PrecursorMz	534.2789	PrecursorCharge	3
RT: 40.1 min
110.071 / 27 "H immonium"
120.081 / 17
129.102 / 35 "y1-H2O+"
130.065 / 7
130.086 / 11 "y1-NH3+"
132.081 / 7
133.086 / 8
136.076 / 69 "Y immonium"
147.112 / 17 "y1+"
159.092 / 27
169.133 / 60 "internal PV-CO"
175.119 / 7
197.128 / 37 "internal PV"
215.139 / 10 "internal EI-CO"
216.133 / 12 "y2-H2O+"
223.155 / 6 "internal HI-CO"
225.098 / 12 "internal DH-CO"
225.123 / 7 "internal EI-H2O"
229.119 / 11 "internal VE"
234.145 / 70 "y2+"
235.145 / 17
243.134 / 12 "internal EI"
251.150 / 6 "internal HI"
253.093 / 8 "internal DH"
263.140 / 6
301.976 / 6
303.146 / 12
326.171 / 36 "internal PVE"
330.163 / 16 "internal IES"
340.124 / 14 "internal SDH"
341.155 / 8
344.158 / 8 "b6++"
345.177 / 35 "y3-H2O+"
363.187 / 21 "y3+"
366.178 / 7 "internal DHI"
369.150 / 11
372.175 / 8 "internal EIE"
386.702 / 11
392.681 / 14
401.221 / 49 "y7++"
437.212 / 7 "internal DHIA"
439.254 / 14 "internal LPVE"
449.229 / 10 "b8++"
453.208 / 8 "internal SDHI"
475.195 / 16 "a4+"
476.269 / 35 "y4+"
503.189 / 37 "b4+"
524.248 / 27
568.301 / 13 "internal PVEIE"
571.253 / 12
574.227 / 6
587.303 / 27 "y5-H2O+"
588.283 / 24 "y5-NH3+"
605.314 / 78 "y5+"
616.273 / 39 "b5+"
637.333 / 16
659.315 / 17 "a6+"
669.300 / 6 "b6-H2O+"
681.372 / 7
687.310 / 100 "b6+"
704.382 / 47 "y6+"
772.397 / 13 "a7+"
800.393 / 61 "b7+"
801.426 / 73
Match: YSDHIALPVEIESK [0.99]
Formula: C72H113N17O24; Error: +0.3 ppm; Bonds covered: 10 of 13; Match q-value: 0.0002; Stretches of unproven order: Y1-H4

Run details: Digestion enzyme: trypsin. These are HCD spectra acquired on Q Exactive.